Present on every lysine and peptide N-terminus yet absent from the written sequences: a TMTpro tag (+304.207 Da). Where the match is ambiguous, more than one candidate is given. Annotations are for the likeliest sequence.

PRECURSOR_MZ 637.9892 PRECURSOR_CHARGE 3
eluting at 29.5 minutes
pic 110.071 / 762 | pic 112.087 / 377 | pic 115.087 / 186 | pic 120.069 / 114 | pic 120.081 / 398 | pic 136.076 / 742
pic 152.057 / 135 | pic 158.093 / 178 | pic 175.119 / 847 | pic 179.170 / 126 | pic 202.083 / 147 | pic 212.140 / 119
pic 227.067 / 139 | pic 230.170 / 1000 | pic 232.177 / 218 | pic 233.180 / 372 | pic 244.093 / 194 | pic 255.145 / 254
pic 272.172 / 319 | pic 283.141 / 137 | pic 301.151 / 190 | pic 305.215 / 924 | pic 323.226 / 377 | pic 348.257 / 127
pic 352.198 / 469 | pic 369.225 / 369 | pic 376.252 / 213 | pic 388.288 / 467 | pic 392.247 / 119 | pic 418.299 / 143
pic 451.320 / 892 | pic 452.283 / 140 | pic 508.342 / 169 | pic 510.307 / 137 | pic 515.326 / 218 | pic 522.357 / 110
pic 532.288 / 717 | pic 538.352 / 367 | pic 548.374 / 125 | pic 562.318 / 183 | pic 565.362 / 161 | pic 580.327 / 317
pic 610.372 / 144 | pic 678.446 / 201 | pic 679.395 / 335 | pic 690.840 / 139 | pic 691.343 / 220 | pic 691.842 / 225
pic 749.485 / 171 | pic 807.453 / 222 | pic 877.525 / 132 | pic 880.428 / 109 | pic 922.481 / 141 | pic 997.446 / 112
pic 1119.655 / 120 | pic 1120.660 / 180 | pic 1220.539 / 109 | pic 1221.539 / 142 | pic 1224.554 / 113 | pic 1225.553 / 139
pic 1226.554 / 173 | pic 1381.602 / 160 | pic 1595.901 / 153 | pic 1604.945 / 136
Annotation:
immonium R-NH3: 112.087
immonium F: 120.081
immonium Y: 136.076
y1-NH3: 158.093
y1: 175.119
y2-NH3: 255.145
y2: 272.172
intact tag: 305.215
a1: 348.257
y3-NH3: 352.198
y3: 369.225
b1: 376.252
b5-H2O²⁺: 392.247
b2-NH3: 515.326
y4: 532.288
b10²⁺: 690.840
b10²⁺ M+1: 691.343
b10²⁺ M+2: 691.842
Candidate sequences:
#1 ARPATDSFDDYPPR [90%]
Mods: only the fixed ones; Molecular formula: C78[13C]7H127N21[15N]2O27; Error: +0.5 ppm; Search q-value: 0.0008; Protein: Eukaryotic translation initiation factor 4B (EIF4B, P23588); Position in protein: 201-214; Organism: Homo sapiens

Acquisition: This one is from Homo sapiens. LNCaP nuclear lysates treated with RNA ligands; SPROX, TPP or triple helix pulldown; iFASP digestion, TMT 16-plex labelling, offline C18 cleanup; LC-MS/MS on Orbitrap Exploris 480. Experimental condition: strain: LNCaP; material: nuclear lysate. The enzyme used for digestion was trypsin. Instrument: Orbitrap Exploris 480 (fragmentation by HCD).